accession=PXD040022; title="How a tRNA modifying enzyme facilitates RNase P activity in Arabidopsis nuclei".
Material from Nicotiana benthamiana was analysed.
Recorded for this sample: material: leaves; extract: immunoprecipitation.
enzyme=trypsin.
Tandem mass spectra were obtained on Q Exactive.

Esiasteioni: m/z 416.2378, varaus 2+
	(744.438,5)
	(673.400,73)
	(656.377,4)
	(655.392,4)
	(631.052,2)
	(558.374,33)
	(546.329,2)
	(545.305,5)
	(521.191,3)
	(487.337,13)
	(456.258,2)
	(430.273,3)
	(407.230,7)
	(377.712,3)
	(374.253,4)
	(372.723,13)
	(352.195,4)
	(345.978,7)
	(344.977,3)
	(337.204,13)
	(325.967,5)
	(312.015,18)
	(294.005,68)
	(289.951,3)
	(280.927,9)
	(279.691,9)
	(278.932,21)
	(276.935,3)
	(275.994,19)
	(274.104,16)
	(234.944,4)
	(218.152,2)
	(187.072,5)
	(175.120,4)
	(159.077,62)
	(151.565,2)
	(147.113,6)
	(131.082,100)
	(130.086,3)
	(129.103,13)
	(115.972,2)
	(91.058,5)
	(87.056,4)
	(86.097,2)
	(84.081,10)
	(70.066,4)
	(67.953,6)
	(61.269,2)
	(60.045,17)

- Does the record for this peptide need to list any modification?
  Nope.

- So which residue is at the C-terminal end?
  Lysine, written K.

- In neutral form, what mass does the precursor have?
  830.461 Da = 2 × (m/z − 1.00728).

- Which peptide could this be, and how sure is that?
  SADALRAK (99%)

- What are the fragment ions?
  a2 at 131.082, y6 at 673.400, b2 at 159.077, y5 at 558.374, a1 at 60.045, b3 at 274.104, y7^2+ at 372.723, y6^2+ at 337.204, y4 at 487.337, y1-18 at 129.103, imm(K-17) at 84.081, y5^2+ at 279.691, precursor-18^2+ at 407.230, y1 at 147.113, int AD at 187.072, y7 at 744.438, y3 at 374.253, y6-17 at 656.377, y6-18 at 655.392, y1-17 at 130.086, y2 at 218.152, int DALR at 456.258, imm(L/I) at 86.097

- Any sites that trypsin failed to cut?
  1 altogether: after R6.

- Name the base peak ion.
  The ion at m/z 131.082 is a2, corresponding to the first 2 residues (SA), charge 1+, minus CO.

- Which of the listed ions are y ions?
  y1, y2, y3, y4, y5, y6 and y7.